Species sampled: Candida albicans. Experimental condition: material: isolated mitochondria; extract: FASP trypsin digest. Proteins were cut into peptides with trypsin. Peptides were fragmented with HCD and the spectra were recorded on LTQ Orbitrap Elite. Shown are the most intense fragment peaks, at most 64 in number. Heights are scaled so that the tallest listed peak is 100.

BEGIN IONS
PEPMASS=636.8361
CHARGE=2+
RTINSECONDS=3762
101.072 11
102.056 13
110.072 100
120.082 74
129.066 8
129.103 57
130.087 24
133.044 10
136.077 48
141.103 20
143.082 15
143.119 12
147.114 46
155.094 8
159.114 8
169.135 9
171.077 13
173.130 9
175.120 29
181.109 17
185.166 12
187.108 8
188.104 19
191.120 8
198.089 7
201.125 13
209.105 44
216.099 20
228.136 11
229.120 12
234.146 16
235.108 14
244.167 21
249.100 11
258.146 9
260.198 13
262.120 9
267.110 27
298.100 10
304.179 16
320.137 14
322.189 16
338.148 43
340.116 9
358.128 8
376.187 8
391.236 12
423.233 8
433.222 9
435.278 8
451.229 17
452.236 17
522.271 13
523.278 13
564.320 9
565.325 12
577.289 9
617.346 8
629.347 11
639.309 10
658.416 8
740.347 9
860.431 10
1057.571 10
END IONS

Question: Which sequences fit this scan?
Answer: NTTDVITHFPK
Est. probability: 0.99

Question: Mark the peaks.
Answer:
imm. H: 110.072
imm. F: 120.082
y1-H2O: 129.103
y1-NH3: 130.087
y1: 147.114
a2: 188.104
b2-H2O: 198.089
b2: 216.099
y2: 244.167
y3: 391.236
y5: 629.347
y9: 1057.571

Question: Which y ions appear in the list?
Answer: y1, y2, y3, y5 and y9.

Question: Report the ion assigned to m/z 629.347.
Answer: At m/z 629.347: y5, corresponding to the last 5 residues (THFPK), charge 1+.

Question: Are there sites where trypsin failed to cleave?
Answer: No site was missed.

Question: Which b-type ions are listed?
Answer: b2.